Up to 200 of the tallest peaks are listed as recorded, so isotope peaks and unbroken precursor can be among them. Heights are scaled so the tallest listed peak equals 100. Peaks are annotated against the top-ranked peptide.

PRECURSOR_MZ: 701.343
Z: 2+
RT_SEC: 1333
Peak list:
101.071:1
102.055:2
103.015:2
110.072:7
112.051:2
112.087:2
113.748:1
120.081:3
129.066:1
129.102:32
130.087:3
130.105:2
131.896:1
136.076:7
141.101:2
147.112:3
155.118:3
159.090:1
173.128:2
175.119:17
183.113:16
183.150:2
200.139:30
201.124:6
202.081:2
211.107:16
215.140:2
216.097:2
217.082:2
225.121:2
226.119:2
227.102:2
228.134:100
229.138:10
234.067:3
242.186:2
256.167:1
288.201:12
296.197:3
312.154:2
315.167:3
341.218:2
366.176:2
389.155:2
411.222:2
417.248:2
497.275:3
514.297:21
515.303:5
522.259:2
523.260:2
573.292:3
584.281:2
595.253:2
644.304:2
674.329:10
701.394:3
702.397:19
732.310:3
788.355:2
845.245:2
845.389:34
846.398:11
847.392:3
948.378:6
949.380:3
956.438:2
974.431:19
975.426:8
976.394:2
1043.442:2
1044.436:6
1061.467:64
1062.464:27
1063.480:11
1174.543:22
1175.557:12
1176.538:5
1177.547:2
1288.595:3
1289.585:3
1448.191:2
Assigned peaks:
288.201  y2
417.248  y3
514.297  y4
674.329  y5
845.389  y7
974.431  y8
1061.467  y9
1174.543  y10
1288.595  y11
228.134  b2
341.218  b3
497.275  y4-NH3
1044.436  y9-NH3
211.107  b2-NH3
411.222  b4-NH3
200.139  a2
173.128  int. IS-CO
183.113  int. IS-H2O
201.124  int. IS
217.082  int. SE
227.102  int. PE
315.167  int. NIS
102.055  immonium E
112.087  immonium R-NH3
229.138  b2 isotope
515.303  y4 isotope
846.398  y7 isotope
975.426  y8 isotope
1062.464  y9 isotope
Best hit: INISEGNC[Carbamidomethyl]PERI - 0.99
Mods: carbamidomethylation on C8 | Monoisotopic mass: 1400.6718 Da | Intensity explained: 68% | Bond coverage: 9 of 11 | Measured neutral mass: 1400.671 Da | Residues the ladder does not order: G6-N7, R11-I12

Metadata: Sampled organism(s): Homo sapiens. Conditions of this sample: material: lung tissue; clinical group: lung squamous cell carcinoma tumor; method: label-free LC-MS/MS, Q Exactive, basic reversed-phase fractionation; fraction: bRPLC fraction 04. Fragmented by HCD.